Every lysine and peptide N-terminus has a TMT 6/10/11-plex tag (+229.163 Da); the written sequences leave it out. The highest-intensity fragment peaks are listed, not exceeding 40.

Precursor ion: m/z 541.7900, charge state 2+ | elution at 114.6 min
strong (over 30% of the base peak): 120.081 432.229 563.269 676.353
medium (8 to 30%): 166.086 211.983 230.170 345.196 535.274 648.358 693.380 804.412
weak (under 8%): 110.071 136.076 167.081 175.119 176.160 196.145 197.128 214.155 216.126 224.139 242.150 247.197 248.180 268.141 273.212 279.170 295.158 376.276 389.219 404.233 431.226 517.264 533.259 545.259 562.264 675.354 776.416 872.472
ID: DSMIQLF [near certain, 99%]
Formula: C46[13C]4H80N9[15N]O14S; Precursor error: -2.4 ppm; Intensity explained: 83%; Precursor neutral mass: 1081.565 Da; Residues the ladder does not order: none
Peak annotations:
y1 +F 166.086
y2 +L 279.170
b1 +D 345.196
b2 +S 432.229
b3 +M 563.269
b4 +I 676.353
b5 +Q 804.412
y3-H2O 389.219
b3-H2O 545.259
a2 404.233
a3 535.274
a4 648.358
a5 776.416
internal-IQ-CO 214.155
internal-IQ 242.150
imm F 120.081
tag ion 230.170

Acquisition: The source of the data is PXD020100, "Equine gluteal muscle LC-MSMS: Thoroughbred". Organism: Equus caballus. Experimental condition: strain: Thoroughbred; material: gluteus medius muscle; mixed groups: 5 RER-susceptible and 5 control horses in one TMT11 multiplex. Proteins were digested with trypsin. MS/MS acquired on Q Exactive HF.